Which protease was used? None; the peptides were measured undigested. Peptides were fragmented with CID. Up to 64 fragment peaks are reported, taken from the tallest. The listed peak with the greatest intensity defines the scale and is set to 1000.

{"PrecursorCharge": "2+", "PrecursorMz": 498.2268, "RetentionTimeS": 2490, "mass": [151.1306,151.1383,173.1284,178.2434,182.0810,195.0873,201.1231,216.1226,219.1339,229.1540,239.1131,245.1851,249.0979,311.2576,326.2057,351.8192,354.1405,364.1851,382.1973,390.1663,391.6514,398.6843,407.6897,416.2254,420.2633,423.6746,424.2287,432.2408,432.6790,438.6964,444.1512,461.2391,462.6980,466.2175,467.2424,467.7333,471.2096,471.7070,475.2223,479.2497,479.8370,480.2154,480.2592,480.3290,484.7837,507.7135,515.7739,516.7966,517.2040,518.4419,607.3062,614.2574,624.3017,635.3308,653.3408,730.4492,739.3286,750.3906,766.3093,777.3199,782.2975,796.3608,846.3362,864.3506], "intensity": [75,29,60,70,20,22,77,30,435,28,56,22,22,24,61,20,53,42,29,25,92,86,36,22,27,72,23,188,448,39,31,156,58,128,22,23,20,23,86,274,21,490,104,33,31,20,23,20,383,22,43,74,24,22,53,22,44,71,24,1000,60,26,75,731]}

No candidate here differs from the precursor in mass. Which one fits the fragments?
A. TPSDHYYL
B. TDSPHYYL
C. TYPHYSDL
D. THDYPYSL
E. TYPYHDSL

(D)

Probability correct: 0.99
Fragment assignments:
y2-H2O 201.1231
y2 219.1339
b2 239.1131
b3 354.1405
y3-H2O 364.1851
y3 382.1973
b7-H2O^2+ 423.6746
b7^2+ 432.6790
y7-H2O^2+ 438.6964
y4-H2O 461.2391
y4 479.2497
b4 517.2040
b5 614.2574
y5-H2O 624.3017
y6-H2O 739.3286
b6 777.3199
b7-H2O 846.3362
b7 864.3506